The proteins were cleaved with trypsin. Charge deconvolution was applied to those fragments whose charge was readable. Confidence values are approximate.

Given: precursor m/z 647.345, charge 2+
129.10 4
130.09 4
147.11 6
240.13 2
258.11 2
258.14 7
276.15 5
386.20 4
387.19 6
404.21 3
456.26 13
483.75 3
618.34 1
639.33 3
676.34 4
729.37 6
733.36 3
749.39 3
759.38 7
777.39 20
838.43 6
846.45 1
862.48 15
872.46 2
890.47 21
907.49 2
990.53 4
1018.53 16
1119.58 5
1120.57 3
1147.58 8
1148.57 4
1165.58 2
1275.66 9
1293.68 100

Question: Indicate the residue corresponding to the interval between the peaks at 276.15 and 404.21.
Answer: Observed 128.06, residue mass 128.06, matched to glutamine (Q).

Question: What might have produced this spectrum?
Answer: RIADYGTIQEK, very high

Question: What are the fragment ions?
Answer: {"y1-H2O": 129.10, "y1-NH3": 130.09, "y1": 147.11, "internal-QE": 258.11, "y2-H2O": 258.14, "y2": 276.15, "y3-H2O": 386.20, "y3-NH3": 387.19, "y3": 404.21, "b4": 456.26, "b6": 676.34, "b7-H2O": 759.38, "b7": 777.39, "y7": 838.43, "a8": 862.48, "b8-H2O": 872.46, "b8": 890.47, "b9": 1018.53, "a10": 1119.58, "b10": 1147.58, "prec": 1293.68}